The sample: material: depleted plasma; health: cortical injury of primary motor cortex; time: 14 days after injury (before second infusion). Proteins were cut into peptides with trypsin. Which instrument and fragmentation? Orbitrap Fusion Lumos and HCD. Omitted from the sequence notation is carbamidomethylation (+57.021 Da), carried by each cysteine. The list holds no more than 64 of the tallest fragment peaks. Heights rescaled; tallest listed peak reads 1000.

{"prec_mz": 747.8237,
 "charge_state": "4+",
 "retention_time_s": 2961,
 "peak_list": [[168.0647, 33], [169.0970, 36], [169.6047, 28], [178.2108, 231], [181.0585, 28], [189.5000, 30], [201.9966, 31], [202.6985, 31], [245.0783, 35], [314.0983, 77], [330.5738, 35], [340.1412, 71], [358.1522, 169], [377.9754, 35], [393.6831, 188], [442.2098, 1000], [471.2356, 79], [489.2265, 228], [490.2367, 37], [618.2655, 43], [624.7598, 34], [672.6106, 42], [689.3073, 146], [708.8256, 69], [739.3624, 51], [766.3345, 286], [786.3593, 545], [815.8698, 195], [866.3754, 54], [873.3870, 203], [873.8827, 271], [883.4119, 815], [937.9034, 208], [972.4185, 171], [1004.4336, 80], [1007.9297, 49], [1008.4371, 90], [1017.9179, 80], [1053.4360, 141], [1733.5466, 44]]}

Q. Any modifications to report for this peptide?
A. No.

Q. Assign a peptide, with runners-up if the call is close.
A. GYHLNEEGTRCVDVDECAPPAEPCGR (confident)

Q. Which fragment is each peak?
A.
169.0970,internal-AP
245.0783,internal-DE
340.1412,b3-H2O
358.1522,b3
393.6831,y7²⁺
442.2098,y8²⁺
471.2356,b4
489.2265,y4
618.2655,y5
689.3073,y6
708.8256,b12²⁺
766.3345,b13²⁺
786.3593,y7
815.8698,b14²⁺
866.3754,b23³⁺
873.3870,b15²⁺
873.8827,b15²⁺ M+1
883.4119,y8
937.9034,b16²⁺
1017.9179,b17²⁺
1053.4360,b18²⁺

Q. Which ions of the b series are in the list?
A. b3, b4, b12, b13, b14, b15, b16, b17, b18 and b23.

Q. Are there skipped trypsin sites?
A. 1; cleavage was missed after R10.